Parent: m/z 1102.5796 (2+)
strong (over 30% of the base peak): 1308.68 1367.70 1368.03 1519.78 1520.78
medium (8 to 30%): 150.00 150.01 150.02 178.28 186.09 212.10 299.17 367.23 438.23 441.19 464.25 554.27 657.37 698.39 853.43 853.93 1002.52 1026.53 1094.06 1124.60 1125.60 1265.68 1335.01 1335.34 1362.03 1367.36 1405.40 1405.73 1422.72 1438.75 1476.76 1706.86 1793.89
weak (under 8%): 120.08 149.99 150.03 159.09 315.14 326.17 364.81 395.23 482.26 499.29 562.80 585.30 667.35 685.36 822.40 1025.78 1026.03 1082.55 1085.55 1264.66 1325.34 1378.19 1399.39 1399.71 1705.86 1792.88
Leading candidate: QGILSWPNPSPETVLFFSGK - probable
Mods: none
Molecular formula: C104H154N24O29
Calculated mass: 2203.1314 Da
Error: +6.0 ppm
Matched intensity: 51%
Protein match: Transmembrane protein 94 (TMEM94, Q12767)
Organism: Homo sapiens
Order taken from the database: Q1-G2, P9-S10, P11-V14, F17-K20
What each peak is: 438.23 = y4+ | 585.30 = y5+ | 698.39 = y6+ | 1124.60 = y10+ | 562.80 = y10++ | 1308.68 = y12+ | 1422.72 = y13+ | 1519.78 = y14+ | 1705.86 = y15+ | 853.43 = y15++ | 1792.88 = y16+ | 186.09 = b2+ | 299.17 = b3+ | 499.29 = b5+ | 685.36 = b6+ | 395.23 = b4-NH3+ | 482.26 = b5-NH3+ | 667.35 = b6-H2O+ | 657.37 = a6+ | 1094.06 = parent-NH3++ | 120.08 = immonium F | 159.09 = immonium W | 853.93 = y15++ 13C | 1125.60 = y10+ 13C | 1520.78 = y14+ 13C | 1706.86 = y15+ 13C | 1793.89 = y16+ 13C

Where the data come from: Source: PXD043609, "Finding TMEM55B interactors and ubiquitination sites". The biological material was derived from Homo sapiens. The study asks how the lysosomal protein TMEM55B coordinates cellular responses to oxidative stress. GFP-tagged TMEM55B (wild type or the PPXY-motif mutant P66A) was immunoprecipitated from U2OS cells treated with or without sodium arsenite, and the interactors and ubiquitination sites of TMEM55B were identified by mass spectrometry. Experimental condition: strain: U2OS; material: cells; genotype: overexpression of TMEM55B-GFP; extract: GFP immunoprecipitation, gel bands. Digestion protease: trypsin. Peptides were fragmented with HCD and the spectra were recorded on Orbitrap Fusion Lumos.